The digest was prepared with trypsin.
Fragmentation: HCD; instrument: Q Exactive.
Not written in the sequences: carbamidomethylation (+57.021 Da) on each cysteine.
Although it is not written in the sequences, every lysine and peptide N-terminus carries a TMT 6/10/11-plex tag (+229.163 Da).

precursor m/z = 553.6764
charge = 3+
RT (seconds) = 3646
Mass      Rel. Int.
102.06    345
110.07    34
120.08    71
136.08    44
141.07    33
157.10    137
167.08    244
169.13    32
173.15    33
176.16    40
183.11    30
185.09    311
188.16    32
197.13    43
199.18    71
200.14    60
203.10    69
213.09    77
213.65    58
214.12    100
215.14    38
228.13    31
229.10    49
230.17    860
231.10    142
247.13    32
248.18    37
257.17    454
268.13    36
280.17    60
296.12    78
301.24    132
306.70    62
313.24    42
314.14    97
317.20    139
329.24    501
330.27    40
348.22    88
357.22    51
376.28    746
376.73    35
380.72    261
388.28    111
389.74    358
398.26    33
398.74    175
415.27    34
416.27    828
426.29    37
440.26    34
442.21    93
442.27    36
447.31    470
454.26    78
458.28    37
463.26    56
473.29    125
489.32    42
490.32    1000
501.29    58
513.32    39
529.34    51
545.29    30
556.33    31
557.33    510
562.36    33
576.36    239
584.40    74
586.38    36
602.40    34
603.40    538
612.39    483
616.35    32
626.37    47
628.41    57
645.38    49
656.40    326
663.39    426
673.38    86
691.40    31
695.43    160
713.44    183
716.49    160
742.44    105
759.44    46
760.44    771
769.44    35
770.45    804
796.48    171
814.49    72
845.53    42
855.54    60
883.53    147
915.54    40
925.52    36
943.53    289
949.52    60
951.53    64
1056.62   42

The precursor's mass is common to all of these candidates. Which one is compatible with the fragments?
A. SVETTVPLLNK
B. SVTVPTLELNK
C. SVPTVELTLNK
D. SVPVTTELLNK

It is D, SVPVTTELLNK. b and y ions matched to peaks: 8 for A, 9 for B, 8 for C and 13 for D.

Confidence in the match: 99%
Fragment matches:
* 376.28 = y1
* 490.32 = y2
* 603.40 = y3
* 716.49 = y4
* 845.53 = y5
* 317.20 = b1
* 416.27 = b2
* 513.32 = b3
* 612.39 = b4
* 713.44 = b5
* 814.49 = b6
* 943.53 = b7
* 1056.62 = b8
* 473.29 = y2-NH3
* 586.38 = y3-NH3
* 398.26 = b2-H2O
* 695.43 = b5-H2O
* 796.48 = b6-H2O
* 925.52 = b7-H2O
* 388.28 = a2
* 584.40 = a4
* 915.54 = a7
* 102.06 = imm. E
* 230.17 = cleaved tag